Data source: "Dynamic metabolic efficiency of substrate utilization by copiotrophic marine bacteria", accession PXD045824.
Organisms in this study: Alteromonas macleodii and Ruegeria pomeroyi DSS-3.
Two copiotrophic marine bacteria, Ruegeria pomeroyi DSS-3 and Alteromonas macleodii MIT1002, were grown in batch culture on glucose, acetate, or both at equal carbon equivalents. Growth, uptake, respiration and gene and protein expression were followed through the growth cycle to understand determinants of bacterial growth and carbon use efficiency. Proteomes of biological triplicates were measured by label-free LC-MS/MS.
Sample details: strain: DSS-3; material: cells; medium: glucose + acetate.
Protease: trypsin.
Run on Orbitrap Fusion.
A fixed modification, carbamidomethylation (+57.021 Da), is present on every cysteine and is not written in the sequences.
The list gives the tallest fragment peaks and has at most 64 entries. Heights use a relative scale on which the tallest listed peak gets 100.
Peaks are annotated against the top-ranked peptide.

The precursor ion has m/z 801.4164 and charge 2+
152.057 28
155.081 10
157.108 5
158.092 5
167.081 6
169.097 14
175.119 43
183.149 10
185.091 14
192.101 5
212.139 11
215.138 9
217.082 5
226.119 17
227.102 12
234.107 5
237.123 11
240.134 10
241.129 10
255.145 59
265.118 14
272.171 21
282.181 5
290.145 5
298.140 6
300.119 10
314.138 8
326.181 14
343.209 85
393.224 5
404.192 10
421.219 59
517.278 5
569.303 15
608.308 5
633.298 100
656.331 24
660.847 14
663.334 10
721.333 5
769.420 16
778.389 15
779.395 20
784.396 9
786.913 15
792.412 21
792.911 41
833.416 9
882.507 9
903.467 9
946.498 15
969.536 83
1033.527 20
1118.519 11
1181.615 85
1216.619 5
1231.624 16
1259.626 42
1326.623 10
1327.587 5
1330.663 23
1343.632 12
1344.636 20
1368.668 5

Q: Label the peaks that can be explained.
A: 175.119 y1, 272.171 y2, 343.209 y3, 569.303 y5, 656.331 y6, 769.420 y7, 882.507 y8, 969.536 y9, 1181.615 y11, 265.118 b2, 421.219 b3, 633.298 b5, 833.416 b7, 946.498 b8, 1033.527 b9, 1259.626 b11, 1330.663 b12, 157.108 y1-H2O, 158.092 y1-NH3, 255.145 y2-NH3, 326.181 y3-NH3, 660.847 y12-NH3(2+), 404.192 b3-NH3, 237.123 a2, 393.224 a3, 1231.624 a11, 792.412 parent-H2O(2+), 792.911 parent-NH3(2+), 167.081 internal-SP-H2O, 169.097 internal-AP, 185.091 internal-SP, 227.102 internal-PE, 298.140 internal-PEA, 300.119 internal-PDS

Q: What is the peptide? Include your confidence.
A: YTRPDSLISPEAPR (prob. 0.99)

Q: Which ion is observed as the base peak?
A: m/z: 633.298 | Ion: b5 | Description: the first 5 residues (YTRPD), charge 1+

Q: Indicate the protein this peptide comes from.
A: FeS assembly protein SufD (SPO2017, Q5LRV6, Ruegeria pomeroyi), residues 52 to 65.

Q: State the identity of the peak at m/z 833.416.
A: m/z 833.416 is b7: the first 7 residues (YTRPDSL), charge 1+.

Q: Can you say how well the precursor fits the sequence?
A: The expected m/z is 801.4177, making the error -1.7 ppm.